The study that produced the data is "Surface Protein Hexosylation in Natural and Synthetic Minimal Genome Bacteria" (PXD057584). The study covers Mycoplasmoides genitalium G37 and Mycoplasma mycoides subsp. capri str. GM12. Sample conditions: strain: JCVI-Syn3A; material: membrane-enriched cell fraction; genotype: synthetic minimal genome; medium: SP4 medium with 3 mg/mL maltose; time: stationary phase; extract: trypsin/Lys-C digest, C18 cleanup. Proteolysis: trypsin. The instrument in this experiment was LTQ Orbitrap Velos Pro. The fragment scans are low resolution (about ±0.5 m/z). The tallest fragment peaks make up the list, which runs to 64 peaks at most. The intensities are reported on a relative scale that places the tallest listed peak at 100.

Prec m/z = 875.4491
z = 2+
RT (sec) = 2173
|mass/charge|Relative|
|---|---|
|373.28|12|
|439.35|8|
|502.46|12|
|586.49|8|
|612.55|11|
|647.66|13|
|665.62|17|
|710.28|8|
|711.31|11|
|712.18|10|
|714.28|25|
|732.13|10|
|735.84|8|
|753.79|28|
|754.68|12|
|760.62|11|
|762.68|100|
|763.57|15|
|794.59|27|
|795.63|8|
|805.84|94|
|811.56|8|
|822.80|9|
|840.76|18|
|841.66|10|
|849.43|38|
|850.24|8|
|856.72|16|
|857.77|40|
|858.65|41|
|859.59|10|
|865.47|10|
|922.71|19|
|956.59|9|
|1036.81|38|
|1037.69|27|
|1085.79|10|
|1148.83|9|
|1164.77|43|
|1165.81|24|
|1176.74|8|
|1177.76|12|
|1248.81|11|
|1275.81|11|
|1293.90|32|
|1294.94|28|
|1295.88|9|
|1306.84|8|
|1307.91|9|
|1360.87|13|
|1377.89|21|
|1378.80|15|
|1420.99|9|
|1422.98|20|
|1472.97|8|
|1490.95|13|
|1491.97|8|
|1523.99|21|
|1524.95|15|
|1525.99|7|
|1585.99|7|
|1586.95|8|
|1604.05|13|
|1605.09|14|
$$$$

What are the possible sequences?
LITEEQNQEYELLK
Posterior probability: 99%

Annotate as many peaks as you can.
439.35: b4-H2O; 502.46: y4; 586.49: b5; 647.66: y10++ or y5-H2O; 665.62: y5; 762.68: y12++; 794.59: y6; 795.63: y6 isotope; 811.56: b7-NH3; 922.71: y7; 956.59: b8; 1036.81: y8; 1037.69: y8 isotope; 1085.79: b9; 1164.77: y9; 1165.81: y9 isotope; 1248.81: b10; 1275.81: y10-H2O; 1293.90: y10; 1294.94: y10 isotope; 1360.87: b11-NH3; 1377.89: b11; 1378.80: b11 isotope; 1422.98: y11; 1472.97: b12-H2O; 1490.95: b12; 1491.97: b12 isotope; 1523.99: y12; 1524.95: y12 isotope; 1585.99: b13-H2O; 1586.95: b13-NH3; 1604.05: b13; 1605.09: b13 isotope

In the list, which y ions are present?
y4, y5, y6, y7, y8, y9, y10, y11 and y12.

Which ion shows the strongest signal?
Peak m/z 762.68 -> y12++: the last 12 residues (TEEQNQEYELLK), charge 2+.